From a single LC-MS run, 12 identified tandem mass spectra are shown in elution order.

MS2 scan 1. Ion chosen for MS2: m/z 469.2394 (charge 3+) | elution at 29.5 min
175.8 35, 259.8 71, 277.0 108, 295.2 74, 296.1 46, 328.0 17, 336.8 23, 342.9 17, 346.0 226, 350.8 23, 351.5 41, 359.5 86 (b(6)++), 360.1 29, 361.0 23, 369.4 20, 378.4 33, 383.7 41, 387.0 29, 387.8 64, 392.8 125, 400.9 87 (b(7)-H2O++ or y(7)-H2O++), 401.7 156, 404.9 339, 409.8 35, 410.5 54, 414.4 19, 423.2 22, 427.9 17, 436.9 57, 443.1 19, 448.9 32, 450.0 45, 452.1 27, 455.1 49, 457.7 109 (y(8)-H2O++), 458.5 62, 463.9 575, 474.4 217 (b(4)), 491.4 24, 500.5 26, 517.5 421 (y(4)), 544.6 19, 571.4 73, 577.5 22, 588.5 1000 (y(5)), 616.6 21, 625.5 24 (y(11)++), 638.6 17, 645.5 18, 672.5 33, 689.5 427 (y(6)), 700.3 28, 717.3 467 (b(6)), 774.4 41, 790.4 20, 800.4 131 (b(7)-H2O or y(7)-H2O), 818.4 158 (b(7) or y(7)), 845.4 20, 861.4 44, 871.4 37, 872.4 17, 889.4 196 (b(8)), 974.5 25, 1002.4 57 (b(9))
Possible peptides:
1) RSDDNETALKTR 99%

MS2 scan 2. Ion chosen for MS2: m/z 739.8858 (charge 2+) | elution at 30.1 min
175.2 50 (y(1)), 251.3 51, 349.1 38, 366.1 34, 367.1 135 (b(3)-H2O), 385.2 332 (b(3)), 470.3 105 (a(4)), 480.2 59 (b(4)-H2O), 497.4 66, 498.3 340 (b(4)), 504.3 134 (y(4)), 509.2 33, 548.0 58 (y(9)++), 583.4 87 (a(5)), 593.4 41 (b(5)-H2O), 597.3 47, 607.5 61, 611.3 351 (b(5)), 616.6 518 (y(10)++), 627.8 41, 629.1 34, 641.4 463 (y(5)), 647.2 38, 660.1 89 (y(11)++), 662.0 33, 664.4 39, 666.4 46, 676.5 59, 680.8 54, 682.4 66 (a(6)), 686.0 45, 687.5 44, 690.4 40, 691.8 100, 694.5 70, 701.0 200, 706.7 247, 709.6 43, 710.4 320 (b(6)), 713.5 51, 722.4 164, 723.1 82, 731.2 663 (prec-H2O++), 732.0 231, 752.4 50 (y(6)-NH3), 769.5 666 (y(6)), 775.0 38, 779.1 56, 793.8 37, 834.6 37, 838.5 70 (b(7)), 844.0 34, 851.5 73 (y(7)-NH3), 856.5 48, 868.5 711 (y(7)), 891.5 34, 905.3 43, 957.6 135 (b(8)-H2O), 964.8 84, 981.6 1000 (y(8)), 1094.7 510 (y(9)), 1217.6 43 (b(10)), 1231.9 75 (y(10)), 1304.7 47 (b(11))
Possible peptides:
1) C(cam)SHLLVKHNQSR 99%

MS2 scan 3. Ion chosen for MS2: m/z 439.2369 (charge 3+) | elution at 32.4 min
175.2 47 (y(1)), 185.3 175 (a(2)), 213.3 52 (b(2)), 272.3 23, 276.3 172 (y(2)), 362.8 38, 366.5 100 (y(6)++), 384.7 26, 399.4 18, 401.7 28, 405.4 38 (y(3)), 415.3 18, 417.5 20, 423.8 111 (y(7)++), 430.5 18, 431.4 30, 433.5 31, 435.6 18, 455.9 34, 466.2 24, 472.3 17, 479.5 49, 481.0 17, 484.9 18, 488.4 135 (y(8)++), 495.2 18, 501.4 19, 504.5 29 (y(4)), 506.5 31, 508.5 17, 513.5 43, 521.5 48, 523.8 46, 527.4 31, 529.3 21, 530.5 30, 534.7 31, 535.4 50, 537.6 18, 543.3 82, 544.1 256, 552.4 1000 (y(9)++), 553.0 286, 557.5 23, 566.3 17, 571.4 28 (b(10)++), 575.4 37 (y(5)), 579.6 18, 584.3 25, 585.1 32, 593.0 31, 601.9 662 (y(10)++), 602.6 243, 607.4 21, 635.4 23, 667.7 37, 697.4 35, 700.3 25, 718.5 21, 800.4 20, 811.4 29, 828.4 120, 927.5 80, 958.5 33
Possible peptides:
1) IVQEDRAVETR 99%

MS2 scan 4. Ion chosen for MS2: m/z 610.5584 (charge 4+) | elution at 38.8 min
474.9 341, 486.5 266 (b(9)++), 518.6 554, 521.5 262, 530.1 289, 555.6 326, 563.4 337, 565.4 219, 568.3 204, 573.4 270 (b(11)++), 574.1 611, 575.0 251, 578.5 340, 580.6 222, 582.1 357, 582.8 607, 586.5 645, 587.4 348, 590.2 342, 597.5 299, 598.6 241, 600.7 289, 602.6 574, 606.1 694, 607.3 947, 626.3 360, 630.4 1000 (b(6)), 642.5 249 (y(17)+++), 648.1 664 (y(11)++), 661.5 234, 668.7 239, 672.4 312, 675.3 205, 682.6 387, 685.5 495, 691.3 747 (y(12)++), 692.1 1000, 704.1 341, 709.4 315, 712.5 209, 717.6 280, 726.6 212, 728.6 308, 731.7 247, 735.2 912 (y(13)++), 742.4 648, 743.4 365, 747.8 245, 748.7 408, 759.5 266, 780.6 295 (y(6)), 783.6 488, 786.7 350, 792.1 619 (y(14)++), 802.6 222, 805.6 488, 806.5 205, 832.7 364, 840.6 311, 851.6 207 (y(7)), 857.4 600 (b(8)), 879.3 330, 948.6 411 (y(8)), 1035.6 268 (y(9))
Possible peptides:
1) SRPSSDLNNSSMQSPAHLKVQR 99%

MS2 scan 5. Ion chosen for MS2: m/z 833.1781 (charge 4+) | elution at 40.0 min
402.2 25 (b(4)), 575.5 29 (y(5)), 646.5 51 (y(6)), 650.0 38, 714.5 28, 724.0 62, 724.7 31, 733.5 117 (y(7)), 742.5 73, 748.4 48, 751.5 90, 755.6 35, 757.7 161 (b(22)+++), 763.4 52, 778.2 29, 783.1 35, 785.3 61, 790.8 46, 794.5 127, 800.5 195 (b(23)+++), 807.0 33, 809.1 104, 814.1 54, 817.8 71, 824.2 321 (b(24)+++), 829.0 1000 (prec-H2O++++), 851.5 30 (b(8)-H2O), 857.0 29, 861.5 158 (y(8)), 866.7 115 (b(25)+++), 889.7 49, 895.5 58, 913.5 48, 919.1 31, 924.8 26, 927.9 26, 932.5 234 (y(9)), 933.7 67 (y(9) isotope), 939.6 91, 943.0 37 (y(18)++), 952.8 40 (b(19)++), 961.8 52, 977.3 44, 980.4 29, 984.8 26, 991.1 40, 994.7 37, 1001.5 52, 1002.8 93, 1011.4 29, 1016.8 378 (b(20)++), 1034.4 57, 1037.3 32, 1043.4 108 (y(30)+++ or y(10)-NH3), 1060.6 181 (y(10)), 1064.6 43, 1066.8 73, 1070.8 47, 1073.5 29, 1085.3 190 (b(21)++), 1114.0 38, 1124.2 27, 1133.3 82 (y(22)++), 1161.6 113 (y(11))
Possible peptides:
1) MAQAIPRTPVPSPVRSASGQHTQAQSAQSGQR 99%

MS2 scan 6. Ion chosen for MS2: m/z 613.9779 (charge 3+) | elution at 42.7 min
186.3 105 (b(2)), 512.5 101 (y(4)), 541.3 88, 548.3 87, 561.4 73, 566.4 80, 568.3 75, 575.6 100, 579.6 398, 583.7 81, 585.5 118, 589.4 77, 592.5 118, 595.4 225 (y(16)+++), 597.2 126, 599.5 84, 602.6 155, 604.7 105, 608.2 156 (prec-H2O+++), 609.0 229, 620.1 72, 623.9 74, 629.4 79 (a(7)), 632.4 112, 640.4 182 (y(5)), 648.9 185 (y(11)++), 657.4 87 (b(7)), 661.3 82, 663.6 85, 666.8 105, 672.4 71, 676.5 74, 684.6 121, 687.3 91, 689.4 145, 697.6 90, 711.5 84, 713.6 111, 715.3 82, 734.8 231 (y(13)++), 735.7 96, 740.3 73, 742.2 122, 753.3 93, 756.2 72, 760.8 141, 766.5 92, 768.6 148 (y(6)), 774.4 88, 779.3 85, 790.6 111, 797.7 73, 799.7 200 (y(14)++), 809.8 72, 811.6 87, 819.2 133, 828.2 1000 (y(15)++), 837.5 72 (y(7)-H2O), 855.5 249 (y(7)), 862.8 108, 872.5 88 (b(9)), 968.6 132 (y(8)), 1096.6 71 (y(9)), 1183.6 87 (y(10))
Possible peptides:
1) GKGEGDLSQLSKQYSSR 99%

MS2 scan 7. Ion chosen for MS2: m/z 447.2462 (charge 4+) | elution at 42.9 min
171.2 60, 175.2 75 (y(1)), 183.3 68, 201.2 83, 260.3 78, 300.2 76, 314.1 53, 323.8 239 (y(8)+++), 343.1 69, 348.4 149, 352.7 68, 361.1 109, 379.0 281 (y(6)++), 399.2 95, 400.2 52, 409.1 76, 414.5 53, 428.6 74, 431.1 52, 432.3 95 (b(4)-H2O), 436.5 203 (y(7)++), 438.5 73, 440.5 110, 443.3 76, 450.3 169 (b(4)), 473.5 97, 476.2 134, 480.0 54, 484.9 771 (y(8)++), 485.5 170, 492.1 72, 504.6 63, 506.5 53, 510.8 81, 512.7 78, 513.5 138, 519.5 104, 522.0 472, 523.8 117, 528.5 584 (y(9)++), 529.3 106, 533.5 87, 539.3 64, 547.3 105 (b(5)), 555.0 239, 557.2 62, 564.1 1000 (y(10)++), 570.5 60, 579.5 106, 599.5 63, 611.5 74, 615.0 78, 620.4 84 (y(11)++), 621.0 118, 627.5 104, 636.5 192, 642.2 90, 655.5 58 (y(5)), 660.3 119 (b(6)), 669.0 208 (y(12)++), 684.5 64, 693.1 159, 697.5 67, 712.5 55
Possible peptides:
1) NSFTPLASPDTVKRPR 99%

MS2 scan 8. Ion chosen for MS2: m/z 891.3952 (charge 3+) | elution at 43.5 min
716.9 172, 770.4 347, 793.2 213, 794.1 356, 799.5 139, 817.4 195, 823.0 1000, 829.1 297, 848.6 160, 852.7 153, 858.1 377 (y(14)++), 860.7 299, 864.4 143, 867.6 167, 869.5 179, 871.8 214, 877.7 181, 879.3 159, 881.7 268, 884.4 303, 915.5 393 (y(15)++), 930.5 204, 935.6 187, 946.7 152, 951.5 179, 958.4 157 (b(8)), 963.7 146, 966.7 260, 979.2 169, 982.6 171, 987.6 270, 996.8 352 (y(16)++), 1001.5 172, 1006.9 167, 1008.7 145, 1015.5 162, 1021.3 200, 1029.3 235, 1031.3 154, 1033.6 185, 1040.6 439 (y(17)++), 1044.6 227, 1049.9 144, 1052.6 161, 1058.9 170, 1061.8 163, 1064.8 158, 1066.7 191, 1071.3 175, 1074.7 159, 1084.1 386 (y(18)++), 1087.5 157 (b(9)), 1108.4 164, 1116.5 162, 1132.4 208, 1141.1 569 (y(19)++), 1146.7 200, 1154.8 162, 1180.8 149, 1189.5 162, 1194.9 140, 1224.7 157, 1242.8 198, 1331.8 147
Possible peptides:
1) EYVNSSYDESNEDDEIRPVQQR 90%

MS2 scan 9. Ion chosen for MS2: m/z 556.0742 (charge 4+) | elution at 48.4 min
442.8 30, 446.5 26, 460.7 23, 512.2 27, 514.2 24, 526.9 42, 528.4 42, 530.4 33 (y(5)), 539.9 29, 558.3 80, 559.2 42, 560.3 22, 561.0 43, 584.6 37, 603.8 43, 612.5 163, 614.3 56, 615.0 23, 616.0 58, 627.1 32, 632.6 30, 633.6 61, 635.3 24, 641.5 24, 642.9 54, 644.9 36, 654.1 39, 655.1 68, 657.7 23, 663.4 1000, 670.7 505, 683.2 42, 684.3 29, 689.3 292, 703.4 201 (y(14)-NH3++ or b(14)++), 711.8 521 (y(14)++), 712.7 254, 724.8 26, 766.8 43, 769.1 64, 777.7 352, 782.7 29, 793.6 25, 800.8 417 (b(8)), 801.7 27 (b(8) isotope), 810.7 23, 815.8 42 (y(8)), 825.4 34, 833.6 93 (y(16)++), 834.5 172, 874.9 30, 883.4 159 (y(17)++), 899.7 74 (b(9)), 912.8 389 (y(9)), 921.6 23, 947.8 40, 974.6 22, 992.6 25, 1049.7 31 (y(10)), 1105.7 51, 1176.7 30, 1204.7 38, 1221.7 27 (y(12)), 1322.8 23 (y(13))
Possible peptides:
1) SAGIKVIMVTGDHPITAKAIAK 90%

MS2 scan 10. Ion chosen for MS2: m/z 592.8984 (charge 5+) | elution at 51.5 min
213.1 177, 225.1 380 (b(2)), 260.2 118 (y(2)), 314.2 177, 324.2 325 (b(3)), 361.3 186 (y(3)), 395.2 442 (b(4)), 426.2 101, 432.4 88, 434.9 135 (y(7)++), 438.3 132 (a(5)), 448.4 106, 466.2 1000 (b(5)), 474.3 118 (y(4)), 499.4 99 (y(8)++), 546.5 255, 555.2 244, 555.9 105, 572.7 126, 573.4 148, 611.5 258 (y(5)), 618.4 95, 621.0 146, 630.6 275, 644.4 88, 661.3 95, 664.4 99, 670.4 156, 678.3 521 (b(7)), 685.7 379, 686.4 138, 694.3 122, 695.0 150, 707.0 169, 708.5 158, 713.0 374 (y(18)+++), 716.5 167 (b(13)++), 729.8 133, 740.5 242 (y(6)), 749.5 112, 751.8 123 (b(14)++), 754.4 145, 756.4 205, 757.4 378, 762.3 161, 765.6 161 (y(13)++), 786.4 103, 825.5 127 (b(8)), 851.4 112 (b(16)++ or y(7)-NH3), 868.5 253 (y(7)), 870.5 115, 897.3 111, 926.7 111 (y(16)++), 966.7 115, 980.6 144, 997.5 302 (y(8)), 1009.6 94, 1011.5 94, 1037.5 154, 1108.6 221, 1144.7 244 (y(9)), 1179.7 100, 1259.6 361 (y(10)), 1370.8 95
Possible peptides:
1) SHVAAPDFQRPPQAAQDFEQEHLTIK 99%

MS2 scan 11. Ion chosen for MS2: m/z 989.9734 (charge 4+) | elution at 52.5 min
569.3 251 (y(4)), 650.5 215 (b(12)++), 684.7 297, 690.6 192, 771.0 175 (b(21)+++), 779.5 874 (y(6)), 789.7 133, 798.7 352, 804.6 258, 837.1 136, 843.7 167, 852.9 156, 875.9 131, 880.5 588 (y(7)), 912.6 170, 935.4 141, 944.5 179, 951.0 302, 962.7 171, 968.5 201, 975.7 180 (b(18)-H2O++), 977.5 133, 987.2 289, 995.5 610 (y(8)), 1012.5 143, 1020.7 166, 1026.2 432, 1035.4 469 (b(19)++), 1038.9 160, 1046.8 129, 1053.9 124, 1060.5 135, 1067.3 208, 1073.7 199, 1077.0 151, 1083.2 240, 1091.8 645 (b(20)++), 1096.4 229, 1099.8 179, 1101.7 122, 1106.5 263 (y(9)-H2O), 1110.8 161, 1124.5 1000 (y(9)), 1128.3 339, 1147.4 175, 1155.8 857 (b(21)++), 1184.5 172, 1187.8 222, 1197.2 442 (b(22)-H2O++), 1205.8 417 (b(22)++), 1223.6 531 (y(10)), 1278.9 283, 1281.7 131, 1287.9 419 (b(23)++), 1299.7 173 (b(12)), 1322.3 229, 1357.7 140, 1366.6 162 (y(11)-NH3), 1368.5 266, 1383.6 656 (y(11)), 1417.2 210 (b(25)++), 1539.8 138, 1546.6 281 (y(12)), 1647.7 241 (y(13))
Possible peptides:
1) TVHTQKSASC(cam)KAPSINQETIQTYC(cam)VEDTPIC(cam)FSR 90%

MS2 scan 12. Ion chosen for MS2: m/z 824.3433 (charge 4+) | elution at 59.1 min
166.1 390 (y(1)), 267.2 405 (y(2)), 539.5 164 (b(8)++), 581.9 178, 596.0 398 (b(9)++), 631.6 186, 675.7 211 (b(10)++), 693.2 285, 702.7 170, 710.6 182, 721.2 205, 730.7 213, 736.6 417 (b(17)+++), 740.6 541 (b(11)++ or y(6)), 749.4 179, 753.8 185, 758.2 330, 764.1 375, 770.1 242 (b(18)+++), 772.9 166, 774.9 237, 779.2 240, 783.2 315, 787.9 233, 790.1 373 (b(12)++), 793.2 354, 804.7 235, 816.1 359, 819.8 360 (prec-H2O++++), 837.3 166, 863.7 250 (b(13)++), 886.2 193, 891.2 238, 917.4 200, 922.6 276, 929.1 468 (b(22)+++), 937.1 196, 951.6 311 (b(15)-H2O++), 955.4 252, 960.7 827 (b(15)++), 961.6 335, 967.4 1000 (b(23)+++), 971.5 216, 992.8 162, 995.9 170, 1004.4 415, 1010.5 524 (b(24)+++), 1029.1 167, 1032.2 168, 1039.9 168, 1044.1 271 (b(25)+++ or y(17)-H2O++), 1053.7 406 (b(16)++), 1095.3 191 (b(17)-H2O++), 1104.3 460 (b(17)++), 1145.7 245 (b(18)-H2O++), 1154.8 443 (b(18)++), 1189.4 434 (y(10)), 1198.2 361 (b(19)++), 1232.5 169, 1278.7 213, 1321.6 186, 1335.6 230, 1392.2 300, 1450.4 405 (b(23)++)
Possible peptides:
1) KEERPYC(cam)NIC(cam)EVFGHWTTSC(cam)NDDETF 99%

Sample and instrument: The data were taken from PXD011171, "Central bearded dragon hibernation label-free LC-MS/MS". The biological source of the sample is Pogona vitticeps. Protein digestion was performed with trypsin. For these measurements the instrument was Orbitrap Fusion Lumos. Fragment tolerance: 0.5 m/z.